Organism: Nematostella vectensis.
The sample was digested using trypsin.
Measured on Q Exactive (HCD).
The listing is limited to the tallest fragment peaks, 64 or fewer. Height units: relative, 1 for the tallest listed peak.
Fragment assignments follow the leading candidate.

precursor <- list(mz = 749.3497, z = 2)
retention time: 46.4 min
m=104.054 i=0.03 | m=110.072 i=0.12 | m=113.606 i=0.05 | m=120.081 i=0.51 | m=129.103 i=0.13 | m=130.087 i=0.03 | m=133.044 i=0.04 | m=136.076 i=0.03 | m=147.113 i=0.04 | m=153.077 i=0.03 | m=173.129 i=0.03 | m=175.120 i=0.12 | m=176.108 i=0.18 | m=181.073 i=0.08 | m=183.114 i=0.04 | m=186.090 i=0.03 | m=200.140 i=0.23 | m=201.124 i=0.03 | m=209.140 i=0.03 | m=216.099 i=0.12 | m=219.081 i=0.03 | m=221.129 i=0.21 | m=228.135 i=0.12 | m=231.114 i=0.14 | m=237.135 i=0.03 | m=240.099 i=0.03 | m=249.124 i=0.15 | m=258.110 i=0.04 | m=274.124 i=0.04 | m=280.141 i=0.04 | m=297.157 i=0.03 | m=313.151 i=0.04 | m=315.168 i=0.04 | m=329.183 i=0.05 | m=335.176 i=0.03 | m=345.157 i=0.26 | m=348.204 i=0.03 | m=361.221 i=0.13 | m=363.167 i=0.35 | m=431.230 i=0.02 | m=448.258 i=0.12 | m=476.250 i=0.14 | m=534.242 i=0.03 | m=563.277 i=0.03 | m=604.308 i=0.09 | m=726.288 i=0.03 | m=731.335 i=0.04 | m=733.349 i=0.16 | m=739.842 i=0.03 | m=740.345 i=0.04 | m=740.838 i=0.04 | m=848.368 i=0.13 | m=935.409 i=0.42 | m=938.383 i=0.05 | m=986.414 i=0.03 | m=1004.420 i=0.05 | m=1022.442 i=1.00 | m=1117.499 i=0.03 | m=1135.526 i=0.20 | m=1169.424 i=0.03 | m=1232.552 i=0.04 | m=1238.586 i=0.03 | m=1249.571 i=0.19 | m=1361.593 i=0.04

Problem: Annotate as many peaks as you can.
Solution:
  175.120 y1+
  361.221 y3+
  604.308 y5+
  733.349 y6+
  935.409 y8+
  1135.526 y10+
  1249.571 y11+
  249.124 b2+
  363.167 b3+
  476.250 b4+
  1022.442 b9+
  1232.552 y11-NH3+
  231.114 b2-H2O+
  345.157 b3-H2O+
  221.129 a2+
  335.176 a3+
  448.258 a4+
  740.345 prec-H2O++
  740.838 prec-NH3++
  173.129 int LS-CO
  183.114 int LS-H2O
  200.140 int NL-CO
  201.124 int LS
  216.099 int TN
  228.135 int NL
  240.099 int EQ-H2O
  258.110 int EQ
  297.157 int NLS-H2O
  315.168 int NLS
  329.183 int TNL
  120.081 F immonium

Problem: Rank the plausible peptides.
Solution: FTNLSSDEQDSVR
Est. probability: 99%

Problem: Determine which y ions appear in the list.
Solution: y1, y3, y5, y6, y8, y10 and y11.

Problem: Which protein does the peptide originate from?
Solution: Phosphatase PP2A regulatory subunit A/Splicing factor 3B subunit 1-like HEAT repeat domain-containing protein (NEMVEDRAFT_v1g237453, A7SRI7), residues 209 to 221.

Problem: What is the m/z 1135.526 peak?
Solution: m/z 1135.526 corresponds to y10+, i.e. the last 10 residues (LSSDEQDSVR), charge 1+.